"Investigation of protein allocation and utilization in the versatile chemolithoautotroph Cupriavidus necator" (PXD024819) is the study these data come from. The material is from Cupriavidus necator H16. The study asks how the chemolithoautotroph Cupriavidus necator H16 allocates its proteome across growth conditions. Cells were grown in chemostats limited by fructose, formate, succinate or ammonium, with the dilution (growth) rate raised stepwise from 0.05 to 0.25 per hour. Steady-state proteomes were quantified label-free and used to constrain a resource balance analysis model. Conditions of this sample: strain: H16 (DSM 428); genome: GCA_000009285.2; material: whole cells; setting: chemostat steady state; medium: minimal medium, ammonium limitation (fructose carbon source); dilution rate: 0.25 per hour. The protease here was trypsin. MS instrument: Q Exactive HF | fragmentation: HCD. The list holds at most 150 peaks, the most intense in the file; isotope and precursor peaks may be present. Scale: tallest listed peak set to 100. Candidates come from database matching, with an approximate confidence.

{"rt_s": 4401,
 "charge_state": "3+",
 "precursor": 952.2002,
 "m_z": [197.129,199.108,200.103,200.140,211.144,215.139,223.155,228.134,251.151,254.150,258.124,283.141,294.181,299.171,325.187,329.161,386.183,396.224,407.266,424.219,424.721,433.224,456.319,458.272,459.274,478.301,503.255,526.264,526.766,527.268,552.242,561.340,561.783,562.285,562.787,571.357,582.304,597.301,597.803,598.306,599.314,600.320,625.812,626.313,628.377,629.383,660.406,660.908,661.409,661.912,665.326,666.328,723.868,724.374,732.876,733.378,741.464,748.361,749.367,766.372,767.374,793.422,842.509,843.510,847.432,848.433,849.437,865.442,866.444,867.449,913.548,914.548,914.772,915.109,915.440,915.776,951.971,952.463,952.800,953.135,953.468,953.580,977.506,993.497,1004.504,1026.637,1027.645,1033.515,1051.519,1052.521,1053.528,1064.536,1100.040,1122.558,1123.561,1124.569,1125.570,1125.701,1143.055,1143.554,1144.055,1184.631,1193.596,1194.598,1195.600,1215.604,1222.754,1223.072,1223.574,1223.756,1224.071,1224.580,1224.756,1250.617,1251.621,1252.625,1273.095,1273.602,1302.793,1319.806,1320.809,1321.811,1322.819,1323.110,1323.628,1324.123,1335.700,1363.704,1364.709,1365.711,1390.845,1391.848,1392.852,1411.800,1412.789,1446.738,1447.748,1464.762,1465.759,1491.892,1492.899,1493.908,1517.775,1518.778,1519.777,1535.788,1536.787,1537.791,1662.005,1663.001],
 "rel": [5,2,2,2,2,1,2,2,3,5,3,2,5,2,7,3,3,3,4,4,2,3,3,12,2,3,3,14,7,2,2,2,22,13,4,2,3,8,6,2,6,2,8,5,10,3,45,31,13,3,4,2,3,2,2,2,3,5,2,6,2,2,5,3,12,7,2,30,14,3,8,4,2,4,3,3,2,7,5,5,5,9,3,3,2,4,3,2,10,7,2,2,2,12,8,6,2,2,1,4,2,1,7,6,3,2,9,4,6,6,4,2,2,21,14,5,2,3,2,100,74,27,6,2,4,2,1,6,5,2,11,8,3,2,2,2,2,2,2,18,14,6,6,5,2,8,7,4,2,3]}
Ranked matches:
  HIDADLTVWAAGITAPPVLATLGLPVSR	99%
Mods: none
Molecular formula: C131H212N34O37
Explained intensity: 85%
Bonds covered: 21 of 27
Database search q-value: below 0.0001
Protein: NAD(P)/FAD-dependent oxidoreductase (ndh, Q0K852)
Position in protein: 271-298
Taxon: Cupriavidus necator
Order taken from the database: H1-I2, D3-D5, P25-R28
Fragment assignments: y4 at 458.272 | y5 +L at 571.357 | y6 +G at 628.377 | y7 +L at 741.464 | y8 +T at 842.509 | y9 +A at 913.548 | y10 +L at 1026.637 | y11 +V at 1125.701 | y12 +P at 1222.754 | y13 +P at 1319.806 | y13^2 at 660.406 | y14 +A at 1390.845 | y15 +T at 1491.892 | y17 +GI at 1662.005 | b2 +HI at 251.151 | b5 +DAD at 552.242 | b6 +L at 665.326 | b7 +T at 766.372 | b8 +V at 865.442 | b8^2 at 433.224 | b9 +W at 1051.519 | b9^2 at 526.264 | b10 +A at 1122.558 | b10^2 at 561.783 | b11 +A at 1193.596 | b11^2 at 597.301 | b12 +G at 1250.617 | b12^2 at 625.812 | b13 +I at 1363.704 | b14 +T at 1464.762 | b14^2 at 732.876 | b15 +A at 1535.788 | b7-18 at 748.361 | b8-18 at 847.432 | b8-18^2 at 424.219 | b9-18 at 1033.515 | b14-18 at 1446.738 | b14-18^2 at 723.868 | b15-18 at 1517.775 | a2 at 223.155 | a13 at 1335.700 | internal-PV at 197.129 | internal-AAG at 200.103 | internal-LP at 211.144 | internal-LT at 215.139 | internal-WA at 258.124 | internal-PPV at 294.181 | internal-WAA at 329.161 | internal-WAAG at 386.183 | internal-PPVL at 407.266 | internal-PPVLA at 478.301 | b8-18^2 M+1 at 424.721 | y4 M+1 at 459.274 | b9^2 M+1 at 526.766 | b9^2 M+2 at 527.268 | b10^2 M+1 at 562.285 | b10^2 M+2 at 562.787 | b11^2 M+1 at 597.803 | b11^2 M+2 at 598.306 | b12^2 M+1 at 626.313 | y6 M+1 at 629.383 | y13^2 M+1 at 660.908 | y13^2 M+2 at 661.409 | y13^2 M+3 at 661.912 | b6 M+1 at 666.328 | b14-18^2 M+1 at 724.374 | b14^2 M+1 at 733.378 | b7-18 M+1 at 749.367 | b7 M+1 at 767.374 | y8 M+1 at 843.510 | b8-18 M+1 at 848.433 | b8-18 M+2 at 849.437 | b8 M+1 at 866.444 | b8 M+2 at 867.449 | y9 M+1 at 914.548 | y10 M+1 at 1027.645 | b9 M+1 at 1052.521 | b9 M+2 at 1053.528 | b10 M+1 at 1123.561 | b10 M+2 at 1124.569 | b10 M+3 at 1125.570 | b11 M+1 at 1194.598 | b11 M+2 at 1195.600 | y12 M+1 at 1223.756 | y12 M+2 at 1224.756 | b12 M+1 at 1251.621 | b12 M+2 at 1252.625 | y13 M+1 at 1320.809 | y13 M+2 at 1321.811 | y13 M+3 at 1322.819 | b13 M+1 at 1364.709 | b13 M+2 at 1365.711 | y14 M+1 at 1391.848 | y14 M+2 at 1392.852 | b14-18 M+1 at 1447.748 | b14 M+1 at 1465.759 | y15 M+1 at 1492.899 | y15 M+2 at 1493.908 | b15-18 M+1 at 1518.778 | b15-18 M+2 at 1519.777 | b15 M+1 at 1536.787 | b15 M+2 at 1537.791 | y17 M+1 at 1663.001